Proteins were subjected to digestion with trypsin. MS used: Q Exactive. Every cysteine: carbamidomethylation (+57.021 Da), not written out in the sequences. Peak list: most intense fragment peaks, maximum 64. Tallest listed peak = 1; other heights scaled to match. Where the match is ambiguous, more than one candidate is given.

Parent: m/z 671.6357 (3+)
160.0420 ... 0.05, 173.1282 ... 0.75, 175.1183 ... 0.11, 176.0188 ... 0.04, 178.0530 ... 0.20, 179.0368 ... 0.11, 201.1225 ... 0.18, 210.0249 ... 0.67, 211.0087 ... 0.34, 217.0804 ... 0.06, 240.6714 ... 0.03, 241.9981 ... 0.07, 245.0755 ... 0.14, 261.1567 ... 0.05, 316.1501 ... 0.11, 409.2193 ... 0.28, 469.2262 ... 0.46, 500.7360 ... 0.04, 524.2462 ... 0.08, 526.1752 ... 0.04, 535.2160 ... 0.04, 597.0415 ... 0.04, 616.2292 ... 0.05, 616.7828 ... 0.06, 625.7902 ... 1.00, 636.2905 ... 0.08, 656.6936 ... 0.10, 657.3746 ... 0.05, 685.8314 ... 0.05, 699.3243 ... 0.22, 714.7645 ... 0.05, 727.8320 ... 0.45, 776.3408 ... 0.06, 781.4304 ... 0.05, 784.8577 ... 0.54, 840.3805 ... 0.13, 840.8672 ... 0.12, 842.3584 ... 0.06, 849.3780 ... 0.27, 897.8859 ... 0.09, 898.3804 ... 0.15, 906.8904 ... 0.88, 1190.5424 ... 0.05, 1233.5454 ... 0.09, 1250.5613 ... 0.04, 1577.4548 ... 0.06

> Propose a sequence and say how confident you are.
SLDENGFPTDARADDYAR
Confidence: 99%

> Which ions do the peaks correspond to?
175.1183 [y1], 409.2193 [y3], 524.2462 [y4], 469.2262 [y8^2], 1250.5613 [y11], 625.7902 [y11^2], 699.3243 [y12^2], 727.8320 [y13^2], 784.8577 [y14^2], 849.3780 [y15^2], 906.8904 [y16^2], 201.1225 [b2], 316.1501 [b3], 1233.5454 [y11-17], 616.7828 [y11-18^2], 776.3408 [y14-17^2], 840.3805 [y15-18^2], 840.8672 [y15-17^2], 897.8859 [y16-18^2], 898.3804 [y16-17^2], 842.3584 [b8-18], 173.1282 [a2], 217.0804 [internal TD], 245.0755 [internal DE]

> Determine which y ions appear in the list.
y1, y3, y4, y8, y11, y12, y13, y14, y15 and y16.

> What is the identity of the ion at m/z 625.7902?
The ion observed at m/z 625.7902 is y11^2. It represents the last 11 residues (PTDARADDYAR), charge 2+.

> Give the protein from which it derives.
Mitochondrial SSU ribosomal protein (ECC02_002768, A0A7J6YC73, Trypanosoma cruzi), residues 685 to 702 (other genes whose proteins hold it: 2).

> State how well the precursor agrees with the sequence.
Error -0.9 ppm vs. calculated m/z 671.6363.